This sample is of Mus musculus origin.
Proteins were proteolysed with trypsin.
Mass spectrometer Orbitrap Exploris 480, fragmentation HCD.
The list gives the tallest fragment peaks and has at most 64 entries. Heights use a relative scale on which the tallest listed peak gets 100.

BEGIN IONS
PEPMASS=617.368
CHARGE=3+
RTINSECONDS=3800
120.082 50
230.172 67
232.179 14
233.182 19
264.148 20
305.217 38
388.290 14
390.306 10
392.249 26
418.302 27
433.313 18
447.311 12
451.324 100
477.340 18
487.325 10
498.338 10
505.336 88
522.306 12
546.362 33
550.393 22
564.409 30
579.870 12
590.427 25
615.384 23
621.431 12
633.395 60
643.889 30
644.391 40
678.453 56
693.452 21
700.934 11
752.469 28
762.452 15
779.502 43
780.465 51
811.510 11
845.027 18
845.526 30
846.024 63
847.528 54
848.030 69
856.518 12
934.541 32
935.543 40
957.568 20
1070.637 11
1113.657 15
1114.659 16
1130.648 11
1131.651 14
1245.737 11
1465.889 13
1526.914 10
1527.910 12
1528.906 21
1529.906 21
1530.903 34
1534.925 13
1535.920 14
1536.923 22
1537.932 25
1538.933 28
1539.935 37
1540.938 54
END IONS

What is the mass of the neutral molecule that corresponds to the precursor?
First m/z − 1.00728, then × 3: 1849.082 Da.

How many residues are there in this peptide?
Residues: 12.

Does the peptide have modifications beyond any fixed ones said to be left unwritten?
Modified: yes (a TMTpro tag on the N-terminus and a TMTpro tag on K12).

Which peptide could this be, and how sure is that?
#1 (tmtpro)-LQSFPGHTGAVK(tmtpro) [99%]

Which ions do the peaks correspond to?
{"F immonium": 120.082, "tag ion": 305.217, "a1": 390.306, "b1": 418.302, "y1-H2O": 433.313, "y1": 451.324, "b2": 546.362, "y2": 550.393, "b3-H2O": 615.384, "y3": 621.431, "b3": 633.395, "y4": 678.453, "a4": 752.469, "b4-H2O": 762.452, "y5": 779.502, "b4": 780.465, "b6": 934.541, "y8": 1070.637}

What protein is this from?
WD repeat-containing protein 81 (Wdr81, Q5ND34), residues 1634 to 1645.

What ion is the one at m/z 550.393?
The peak at m/z 550.393 is y2: the last 2 residues (VK), charge 1+.

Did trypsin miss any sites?
Missed sites: 0.